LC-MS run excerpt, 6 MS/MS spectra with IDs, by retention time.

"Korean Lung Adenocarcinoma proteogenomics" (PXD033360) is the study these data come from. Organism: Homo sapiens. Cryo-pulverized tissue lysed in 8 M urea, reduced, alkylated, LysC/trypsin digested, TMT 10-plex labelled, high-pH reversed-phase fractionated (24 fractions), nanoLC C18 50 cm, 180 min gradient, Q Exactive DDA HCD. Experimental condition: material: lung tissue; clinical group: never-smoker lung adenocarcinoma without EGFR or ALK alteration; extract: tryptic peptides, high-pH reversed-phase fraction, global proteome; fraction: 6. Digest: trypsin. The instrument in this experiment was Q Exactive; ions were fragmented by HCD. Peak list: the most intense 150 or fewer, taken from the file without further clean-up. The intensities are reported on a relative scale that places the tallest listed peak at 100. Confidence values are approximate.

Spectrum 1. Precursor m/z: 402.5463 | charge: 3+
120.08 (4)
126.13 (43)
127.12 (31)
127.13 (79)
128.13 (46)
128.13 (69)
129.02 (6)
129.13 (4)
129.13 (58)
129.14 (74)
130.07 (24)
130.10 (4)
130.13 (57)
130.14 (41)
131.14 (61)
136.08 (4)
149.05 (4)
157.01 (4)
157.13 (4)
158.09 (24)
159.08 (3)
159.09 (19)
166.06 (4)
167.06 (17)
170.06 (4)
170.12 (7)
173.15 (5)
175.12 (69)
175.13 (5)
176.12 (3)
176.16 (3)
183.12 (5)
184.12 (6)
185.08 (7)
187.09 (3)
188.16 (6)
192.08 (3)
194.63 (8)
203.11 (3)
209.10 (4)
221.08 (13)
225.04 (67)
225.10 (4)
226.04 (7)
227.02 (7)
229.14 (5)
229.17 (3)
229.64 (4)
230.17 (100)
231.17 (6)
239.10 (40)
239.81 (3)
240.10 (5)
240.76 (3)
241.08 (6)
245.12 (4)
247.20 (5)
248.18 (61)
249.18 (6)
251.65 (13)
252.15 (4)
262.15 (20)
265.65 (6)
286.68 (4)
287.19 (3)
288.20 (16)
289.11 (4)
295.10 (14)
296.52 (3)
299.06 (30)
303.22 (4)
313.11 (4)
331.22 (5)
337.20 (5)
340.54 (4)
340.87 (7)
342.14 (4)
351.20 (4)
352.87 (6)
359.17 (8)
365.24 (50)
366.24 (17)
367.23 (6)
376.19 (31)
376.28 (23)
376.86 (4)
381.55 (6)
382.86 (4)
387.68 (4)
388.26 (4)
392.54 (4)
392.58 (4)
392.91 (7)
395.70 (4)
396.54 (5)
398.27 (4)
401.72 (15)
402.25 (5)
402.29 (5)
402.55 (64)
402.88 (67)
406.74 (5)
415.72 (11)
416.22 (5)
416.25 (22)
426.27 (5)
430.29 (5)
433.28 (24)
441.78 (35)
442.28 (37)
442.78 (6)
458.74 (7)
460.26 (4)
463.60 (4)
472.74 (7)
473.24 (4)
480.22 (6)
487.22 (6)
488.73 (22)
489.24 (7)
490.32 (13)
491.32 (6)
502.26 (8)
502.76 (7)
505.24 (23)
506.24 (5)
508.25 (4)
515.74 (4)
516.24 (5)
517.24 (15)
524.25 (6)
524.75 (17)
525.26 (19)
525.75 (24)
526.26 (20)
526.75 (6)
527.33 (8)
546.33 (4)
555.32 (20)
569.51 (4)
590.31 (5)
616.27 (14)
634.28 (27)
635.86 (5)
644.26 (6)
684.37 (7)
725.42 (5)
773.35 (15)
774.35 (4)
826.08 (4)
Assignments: 175.12 y1 +R; 262.15 y2 +S; 376.19 y3 +N; 505.24 y4 +E; 634.28 y5 +E; 395.70 y6^2+ +R; 416.25 b1 +(+229.16)-W; 286.68 b2^2+ +R; 351.20 b3^2+ +E; 415.72 b4^2+ +E; 472.74 b5^2+ +N; 158.09 y1-NH3; 245.12 y2-NH3; 359.17 y3-NH3; 487.22 y4-H2O; 616.27 y5-H2O; 773.35 y6-NH3; 555.32 b2-NH3; 684.37 b3-NH3; 388.26 a1; 396.54 precursor-H2O^3+; 402.55 precursor^3+; 159.09 imm(W); 230.17 cleaved tag; 126.13 tag reporter; 127.12 tag reporter; 127.13 tag reporter; 128.13 tag reporter; 128.13 tag reporter; 129.13 tag reporter; 129.13 tag reporter; 129.14 tag reporter; 130.13 tag reporter; 130.14 tag reporter; 131.14 tag reporter; 176.12 y1 M+1; 231.17 cleaved tag M+1; 402.88 precursor^3+ M+1; 416.22 b4^2+ M+1; 473.24 b5^2+ M+1; 506.24 y4 M+1; 774.35 y6-NH3 M+1
Proposed peptide: (+229.16)-WREENSR
P(correct): 0.99
Formula: C48[13C]4H81N16[15N]O16 | Precursor error: +1.6 ppm | Residues whose order the peaks leave open: none

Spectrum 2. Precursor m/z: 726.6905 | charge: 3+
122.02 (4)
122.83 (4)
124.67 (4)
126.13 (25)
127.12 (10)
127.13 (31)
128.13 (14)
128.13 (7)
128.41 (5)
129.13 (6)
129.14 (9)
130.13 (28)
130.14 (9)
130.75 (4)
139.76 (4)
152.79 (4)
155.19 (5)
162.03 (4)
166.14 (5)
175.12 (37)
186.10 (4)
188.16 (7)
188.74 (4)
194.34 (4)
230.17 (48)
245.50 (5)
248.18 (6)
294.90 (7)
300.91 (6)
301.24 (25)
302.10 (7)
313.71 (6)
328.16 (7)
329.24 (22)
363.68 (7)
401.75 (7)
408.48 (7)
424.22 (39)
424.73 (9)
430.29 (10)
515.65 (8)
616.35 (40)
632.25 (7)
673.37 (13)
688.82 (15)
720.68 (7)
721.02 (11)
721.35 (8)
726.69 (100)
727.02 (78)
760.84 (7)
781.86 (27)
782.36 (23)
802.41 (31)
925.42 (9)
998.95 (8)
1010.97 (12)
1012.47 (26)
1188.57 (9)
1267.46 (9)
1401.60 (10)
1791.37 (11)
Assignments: 175.12 y1 +R; 424.22 y7^2+; 688.82 y12^2+; 781.86 y14^2+ +GE; 925.42 y17^2+ +TAD; 329.24 b1 +(+229.16)-V; 430.29 b2 +T; 616.35 b4 +AD; 673.37 b5 +G; 802.41 b6 +E; 301.24 a1; 720.68 precursor-H2O^3+; 721.02 precursor-NH3^3+; 726.69 precursor^3+; 302.10 DGE internal; 230.17 cleaved tag; 126.13 tag reporter; 127.12 tag reporter; 127.13 tag reporter; 128.13 tag reporter; 128.13 tag reporter; 129.13 tag reporter; 129.14 tag reporter; 130.13 tag reporter; 130.14 tag reporter; 424.73 y7^2+ M+1; 721.35 precursor-NH3^3+ M+1; 727.02 precursor^3+ M+1; 782.36 y14^2+ M+1
Proposed peptide: (+229.16)-VTADGEQTGQDAERTNTR
P(correct): 0.90
Formula: C83[13C]4H145N28[15N]O36 | Precursor error: -0.7 ppm | Residues whose order the peaks leave open: A3-D4, Q7-D11, A12-T17

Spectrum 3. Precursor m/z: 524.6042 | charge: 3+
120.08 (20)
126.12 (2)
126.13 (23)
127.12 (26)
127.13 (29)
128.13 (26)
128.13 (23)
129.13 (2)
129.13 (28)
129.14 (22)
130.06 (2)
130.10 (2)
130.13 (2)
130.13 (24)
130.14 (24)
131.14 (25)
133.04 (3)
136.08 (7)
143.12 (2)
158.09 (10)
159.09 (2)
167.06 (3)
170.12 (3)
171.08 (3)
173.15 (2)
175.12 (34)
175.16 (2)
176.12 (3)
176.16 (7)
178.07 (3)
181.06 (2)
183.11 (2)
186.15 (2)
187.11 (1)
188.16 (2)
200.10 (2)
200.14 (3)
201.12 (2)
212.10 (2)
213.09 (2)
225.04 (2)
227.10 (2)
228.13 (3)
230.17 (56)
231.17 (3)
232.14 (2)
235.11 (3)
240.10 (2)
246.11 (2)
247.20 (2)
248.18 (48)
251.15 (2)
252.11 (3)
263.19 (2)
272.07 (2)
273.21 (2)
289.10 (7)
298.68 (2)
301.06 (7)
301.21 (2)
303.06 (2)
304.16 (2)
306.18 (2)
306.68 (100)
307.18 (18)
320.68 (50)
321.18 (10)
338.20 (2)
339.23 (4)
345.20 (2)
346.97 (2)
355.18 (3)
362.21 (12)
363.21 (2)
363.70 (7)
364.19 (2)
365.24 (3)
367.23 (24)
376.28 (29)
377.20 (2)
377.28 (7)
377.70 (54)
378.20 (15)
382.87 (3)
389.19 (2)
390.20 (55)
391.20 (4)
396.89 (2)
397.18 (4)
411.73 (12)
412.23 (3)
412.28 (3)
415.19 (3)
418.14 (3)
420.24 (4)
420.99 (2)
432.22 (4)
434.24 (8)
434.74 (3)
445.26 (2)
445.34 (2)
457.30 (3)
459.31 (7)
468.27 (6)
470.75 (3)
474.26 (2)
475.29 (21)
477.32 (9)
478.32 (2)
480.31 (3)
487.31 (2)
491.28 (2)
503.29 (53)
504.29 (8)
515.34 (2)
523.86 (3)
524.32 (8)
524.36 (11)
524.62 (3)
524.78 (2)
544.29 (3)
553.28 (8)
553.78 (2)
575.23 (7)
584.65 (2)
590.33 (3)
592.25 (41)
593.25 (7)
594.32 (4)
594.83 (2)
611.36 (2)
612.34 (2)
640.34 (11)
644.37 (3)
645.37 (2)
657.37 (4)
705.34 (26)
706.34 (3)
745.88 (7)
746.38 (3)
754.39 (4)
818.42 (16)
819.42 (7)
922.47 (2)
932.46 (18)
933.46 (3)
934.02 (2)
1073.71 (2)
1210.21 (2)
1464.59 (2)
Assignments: 175.12 y1 +R; 304.16 y2 +E; 432.22 y3 +Q; 592.25 y4 +C(+57.02); 705.34 y5 +I; 818.42 y6 +L; 932.46 y7 +N; 390.20 b1 +(+229.16)-C(+57.02); 503.29 b2 +L; 640.34 b3 +H; 320.68 b3^2+; 754.39 b4 +N; 377.70 b4^2+; 434.24 b5^2+ +L; 158.09 y1-NH3; 415.19 y3-NH3; 575.23 y4-NH3; 362.21 a1; 475.29 a2; 612.34 a3; 200.14 NL-CO internal; 228.13 NL internal; 251.15 LH internal; 252.11 HN internal; 289.10 C(+57.02)Q internal; 418.14 C(+57.02)QE internal; 133.04 imm(C(cam)); 230.17 cleaved tag; 126.12 tag reporter; 126.13 tag reporter; 127.12 tag reporter; 127.13 tag reporter; 128.13 tag reporter; 128.13 tag reporter; 129.13 tag reporter; 129.13 tag reporter; 129.14 tag reporter; 130.13 tag reporter; 130.13 tag reporter; 130.14 tag reporter; 131.14 tag reporter; 176.12 y1 M+1; 231.17 cleaved tag M+1; 321.18 b3^2+ M+1; 363.21 a1 M+1; 378.20 b4^2+ M+1; 391.20 b1 M+1; 434.74 b5^2+ M+1; 504.29 b2 M+1; 593.25 y4 M+1; 706.34 y5 M+1; 819.42 y6 M+1; 933.46 y7 M+1
Proposed peptide: (+229.16)-C(+57.02)LHNLIC(+57.02)QER
P(correct): 0.99
Formula: C62[13C]4H111N20[15N]O19S2 | Precursor error: -0.2 ppm | Residues whose order the peaks leave open: none

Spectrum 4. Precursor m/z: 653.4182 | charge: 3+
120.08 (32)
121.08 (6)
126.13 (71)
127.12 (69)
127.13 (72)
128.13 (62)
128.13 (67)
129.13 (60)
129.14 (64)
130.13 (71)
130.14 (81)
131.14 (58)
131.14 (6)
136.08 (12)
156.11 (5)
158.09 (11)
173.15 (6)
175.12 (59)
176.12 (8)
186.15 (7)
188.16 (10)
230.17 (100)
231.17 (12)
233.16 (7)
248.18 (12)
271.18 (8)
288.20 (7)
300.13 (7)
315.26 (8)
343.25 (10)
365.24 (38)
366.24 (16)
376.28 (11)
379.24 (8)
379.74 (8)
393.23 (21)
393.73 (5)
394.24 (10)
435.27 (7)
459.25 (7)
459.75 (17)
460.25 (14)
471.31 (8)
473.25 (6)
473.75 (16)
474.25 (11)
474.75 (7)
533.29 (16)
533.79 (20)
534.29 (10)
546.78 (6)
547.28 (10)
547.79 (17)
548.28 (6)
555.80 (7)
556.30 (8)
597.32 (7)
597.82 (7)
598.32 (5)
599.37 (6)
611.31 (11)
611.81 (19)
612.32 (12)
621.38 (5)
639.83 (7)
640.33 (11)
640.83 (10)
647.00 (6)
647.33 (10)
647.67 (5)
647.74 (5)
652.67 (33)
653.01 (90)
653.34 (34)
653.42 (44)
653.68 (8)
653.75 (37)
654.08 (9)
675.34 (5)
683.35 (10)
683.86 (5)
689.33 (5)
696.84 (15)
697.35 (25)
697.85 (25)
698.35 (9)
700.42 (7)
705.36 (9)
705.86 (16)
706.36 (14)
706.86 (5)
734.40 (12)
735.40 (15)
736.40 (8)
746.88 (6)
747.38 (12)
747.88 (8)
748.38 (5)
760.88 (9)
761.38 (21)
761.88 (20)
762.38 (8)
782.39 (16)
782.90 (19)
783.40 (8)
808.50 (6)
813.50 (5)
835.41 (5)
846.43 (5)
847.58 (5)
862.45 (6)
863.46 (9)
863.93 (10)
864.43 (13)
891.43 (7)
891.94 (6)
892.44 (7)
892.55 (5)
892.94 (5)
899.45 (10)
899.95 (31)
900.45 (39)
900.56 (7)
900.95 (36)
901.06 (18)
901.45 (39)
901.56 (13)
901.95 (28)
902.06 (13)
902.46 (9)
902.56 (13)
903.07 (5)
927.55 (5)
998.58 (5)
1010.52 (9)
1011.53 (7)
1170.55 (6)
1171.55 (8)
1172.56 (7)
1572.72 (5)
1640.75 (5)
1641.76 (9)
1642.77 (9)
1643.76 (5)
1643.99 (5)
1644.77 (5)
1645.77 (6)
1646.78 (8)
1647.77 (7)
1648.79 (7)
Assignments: 376.28 y1 +K(+229.16); 847.58 y3 +NK(+229.16); 808.50 y10^2+; 343.25 b1 +(+229.16)-L; 471.31 b2 +Q; 599.37 b3 +Q; 700.42 b4 +T; 813.50 b5 +L; 927.55 b6 +N; 998.58 b7 +A; 315.26 a1; 647.74 precursor-NH3^3+; 653.42 precursor^3+; 230.17 cleaved tag; 126.13 tag reporter; 127.12 tag reporter; 127.13 tag reporter; 128.13 tag reporter; 128.13 tag reporter; 129.13 tag reporter; 129.14 tag reporter; 130.13 tag reporter; 130.14 tag reporter; 131.14 tag reporter; 131.14 tag reporter; 231.17 cleaved tag M+1; 653.75 precursor^3+ M+1; 654.08 precursor^3+ M+2
Proposed peptide: (+229.16)-LQQTLNALNK(+229.16)K(+229.16)
P(correct): 0.90
Formula: C79[13C]12H159N20[15N]3O23 | Precursor error: +1.8 ppm | Residues whose order the peaks leave open: N9-K10

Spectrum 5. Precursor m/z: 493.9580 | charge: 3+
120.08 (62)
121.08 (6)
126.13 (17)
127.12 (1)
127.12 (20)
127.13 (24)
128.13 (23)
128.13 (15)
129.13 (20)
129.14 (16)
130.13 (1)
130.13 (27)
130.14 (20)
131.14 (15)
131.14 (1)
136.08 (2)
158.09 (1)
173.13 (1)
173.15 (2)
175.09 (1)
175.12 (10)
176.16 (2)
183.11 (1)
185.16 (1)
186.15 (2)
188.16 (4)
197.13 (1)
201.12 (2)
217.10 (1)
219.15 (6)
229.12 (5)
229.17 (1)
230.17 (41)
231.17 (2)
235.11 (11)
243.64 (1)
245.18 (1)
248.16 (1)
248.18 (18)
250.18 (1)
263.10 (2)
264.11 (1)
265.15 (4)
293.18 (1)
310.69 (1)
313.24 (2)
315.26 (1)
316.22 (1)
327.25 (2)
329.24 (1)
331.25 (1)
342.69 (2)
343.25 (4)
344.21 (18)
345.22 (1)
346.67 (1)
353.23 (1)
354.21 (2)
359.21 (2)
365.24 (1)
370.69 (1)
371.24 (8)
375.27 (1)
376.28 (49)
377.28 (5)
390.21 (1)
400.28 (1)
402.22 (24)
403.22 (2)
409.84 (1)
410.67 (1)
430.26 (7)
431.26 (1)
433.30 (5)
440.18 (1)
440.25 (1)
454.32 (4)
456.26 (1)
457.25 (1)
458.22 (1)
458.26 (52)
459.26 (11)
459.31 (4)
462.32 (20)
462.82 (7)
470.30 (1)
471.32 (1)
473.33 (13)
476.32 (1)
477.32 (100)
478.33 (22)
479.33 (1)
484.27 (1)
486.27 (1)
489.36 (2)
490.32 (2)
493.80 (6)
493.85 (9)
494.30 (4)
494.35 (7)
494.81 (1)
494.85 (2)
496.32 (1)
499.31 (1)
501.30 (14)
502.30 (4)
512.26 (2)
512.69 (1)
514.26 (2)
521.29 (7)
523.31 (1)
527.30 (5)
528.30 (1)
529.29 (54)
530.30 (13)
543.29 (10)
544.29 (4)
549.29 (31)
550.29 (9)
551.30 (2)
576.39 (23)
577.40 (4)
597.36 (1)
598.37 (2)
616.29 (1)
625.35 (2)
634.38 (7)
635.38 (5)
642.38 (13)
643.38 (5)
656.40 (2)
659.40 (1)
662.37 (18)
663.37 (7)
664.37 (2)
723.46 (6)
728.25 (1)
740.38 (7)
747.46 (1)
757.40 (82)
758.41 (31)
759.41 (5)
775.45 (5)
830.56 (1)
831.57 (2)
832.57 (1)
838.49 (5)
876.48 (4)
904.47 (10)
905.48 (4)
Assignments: 376.28 y1 +K(+229.16); 477.32 y2 +T; 576.39 y3 +V; 723.46 y4 +F; 838.49 y5 +D; 344.21 b1 +(+229.16)-N; 458.26 b2 +N; 529.29 b3 +A; 642.38 b4 +L; 757.40 b5 +D; 904.47 b6 +F; 459.31 y2-H2O; 353.23 y4-H2O^2+; 512.26 b3-NH3; 625.35 b4-NH3; 740.38 b5-NH3; 316.22 a1; 430.26 a2; 501.30 a3; 876.48 a6; 173.13 VT-CO internal; 183.11 VT-H2O internal; 201.12 VT internal; 229.12 LD internal; 235.11 DF-CO internal; 263.10 DF internal; 120.08 imm(F); 230.17 cleaved tag; 126.13 tag reporter; 127.12 tag reporter; 127.12 tag reporter; 127.13 tag reporter; 128.13 tag reporter; 128.13 tag reporter; 129.13 tag reporter; 129.14 tag reporter; 130.13 tag reporter; 130.13 tag reporter; 130.14 tag reporter; 131.14 tag reporter; 131.14 tag reporter; 121.08 imm(F) M+1; 231.17 cleaved tag M+1; 345.22 b1 M+1; 377.28 y1 M+1; 431.26 a2 M+1; 459.26 b2 M+1; 478.33 y2 M+1; 479.33 y2 M+2; 502.30 a3 M+1; 530.30 b3 M+1; 577.40 y3 M+1; 643.38 b4 M+1; 758.41 b5 M+1; 759.41 b5 M+2; 905.48 b6 M+1
Proposed peptide: (+229.16)-NNALDFVTK(+229.16)
P(correct): 0.99
Formula: C61[13C]8H112N14[15N]2O19 | Precursor error: +1.6 ppm | Residues whose order the peaks leave open: none

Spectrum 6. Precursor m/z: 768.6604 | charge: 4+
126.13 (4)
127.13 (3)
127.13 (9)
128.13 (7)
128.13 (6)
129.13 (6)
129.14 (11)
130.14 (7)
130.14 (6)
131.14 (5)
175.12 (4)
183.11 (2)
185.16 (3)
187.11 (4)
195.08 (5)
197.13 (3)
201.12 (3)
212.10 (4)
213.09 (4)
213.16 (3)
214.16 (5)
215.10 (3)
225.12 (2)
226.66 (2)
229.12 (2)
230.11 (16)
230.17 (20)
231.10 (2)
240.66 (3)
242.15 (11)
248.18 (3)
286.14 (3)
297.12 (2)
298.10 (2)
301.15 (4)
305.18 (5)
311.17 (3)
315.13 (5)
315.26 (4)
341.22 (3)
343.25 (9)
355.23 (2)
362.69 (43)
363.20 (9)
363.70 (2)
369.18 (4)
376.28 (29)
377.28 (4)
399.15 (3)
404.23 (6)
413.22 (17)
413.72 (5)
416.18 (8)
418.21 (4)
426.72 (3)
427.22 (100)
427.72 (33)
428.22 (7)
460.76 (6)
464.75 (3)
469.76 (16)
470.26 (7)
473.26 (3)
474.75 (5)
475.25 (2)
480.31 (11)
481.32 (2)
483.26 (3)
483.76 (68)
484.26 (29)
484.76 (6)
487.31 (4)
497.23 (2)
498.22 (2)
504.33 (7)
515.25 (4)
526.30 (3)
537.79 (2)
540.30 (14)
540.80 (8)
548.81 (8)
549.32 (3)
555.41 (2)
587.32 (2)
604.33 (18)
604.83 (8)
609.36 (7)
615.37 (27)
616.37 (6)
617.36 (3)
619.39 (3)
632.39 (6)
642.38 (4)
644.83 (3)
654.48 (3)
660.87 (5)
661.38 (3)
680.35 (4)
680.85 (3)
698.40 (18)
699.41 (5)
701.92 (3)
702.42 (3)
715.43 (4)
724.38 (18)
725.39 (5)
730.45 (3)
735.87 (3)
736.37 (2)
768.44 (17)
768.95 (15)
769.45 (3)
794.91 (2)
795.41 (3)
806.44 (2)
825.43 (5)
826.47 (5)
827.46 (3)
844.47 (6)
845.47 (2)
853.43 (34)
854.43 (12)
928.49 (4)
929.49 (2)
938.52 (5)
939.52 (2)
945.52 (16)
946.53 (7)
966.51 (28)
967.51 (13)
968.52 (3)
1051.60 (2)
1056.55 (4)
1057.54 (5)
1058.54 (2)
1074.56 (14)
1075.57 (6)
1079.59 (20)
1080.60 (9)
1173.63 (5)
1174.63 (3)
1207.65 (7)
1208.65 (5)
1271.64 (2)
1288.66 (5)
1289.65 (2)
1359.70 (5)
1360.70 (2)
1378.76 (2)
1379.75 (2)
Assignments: 376.28 y1 +K(+229.16); 504.33 y2 +Q; 632.39 y3 +Q; 343.25 b1 +(+229.16)-L; 480.31 b2 +H; 240.66 b2^2+; 609.36 b3 +E; 305.18 b3^2+; 724.38 b4 +D; 362.69 b4^2+; 853.43 b5 +E; 427.22 b5^2+; 966.51 b6 +L; 483.76 b6^2+; 1079.59 b7 +L; 540.30 b7^2+; 1207.65 b8 +Q; 604.33 b8^2+; 660.87 b9^2+ +L; 487.31 y2-NH3; 615.37 y3-NH3; 715.43 y4-CH4SO; 844.47 y5-CH4SO; 945.52 y6-CH4SO; 1074.56 y7-CH4SO; 1173.63 y8-CH4SO; 1288.66 y9-CH4SO; 1359.70 y10-CH4SO; 418.21 b5-H2O^2+; 474.75 b6-H2O^2+; 315.26 a1; 825.43 a5; 938.52 a6; 1051.60 a7; 183.11 VT-H2O internal; 185.16 LV-CO internal; 187.11 DV-CO internal; 201.12 VT internal; 212.10 TQ-H2O internal; 213.09 ET-H2O internal; 213.16 LV internal; 214.16 LQ-CO internal; 215.10 DV internal; 229.12 VE internal; 230.11 TQ internal; 231.10 ET internal; 242.15 LQ internal; 286.14 ADV internal; 301.15 TQA internal; 315.13 QAD internal; 341.22 QLV internal; 355.23 LLQ internal; 416.18 TQAD internal; 230.17 cleaved tag; 126.13 tag reporter; 127.13 tag reporter; 127.13 tag reporter; 128.13 tag reporter; 128.13 tag reporter; 129.13 tag reporter; 129.14 tag reporter; 130.14 tag reporter; 130.14 tag reporter; 131.14 tag reporter; 363.20 b4^2+ M+1; 363.70 b4^2+ M+2; 377.28 y1 M+1; 427.72 b5^2+ M+1; 428.22 b5^2+ M+2; 475.25 b6-H2O^2+ M+1; 481.32 b2 M+1; 484.26 b6^2+ M+1; 484.76 b6^2+ M+2; 540.80 b7^2+ M+1; 604.83 b8^2+ M+1; 616.37 y3-NH3 M+1; 661.38 b9^2+ M+1; 725.39 b4 M+1; 845.47 y5-CH4SO M+1; 854.43 b5 M+1; 939.52 a6 M+1; 946.53 y6-CH4SO M+1; 967.51 b6 M+1; 968.52 b6 M+2; 1075.57 y7-CH4SO M+1; 1080.60 b7 M+1; 1174.63 y8-CH4SO M+1; 1208.65 b8 M+1; 1289.65 y9-CH4SO M+1; 1360.70 y10-CH4SO M+1
Proposed peptide: (+229.16)-LHEDELLQLVTQADVETEM(+15.99)QQK(+229.16)
P(correct): 0.90
Formula: C126[13C]8H221N31[15N]2O46S | Precursor error: +7.4 ppm | Residues whose order the peaks leave open: V10-M19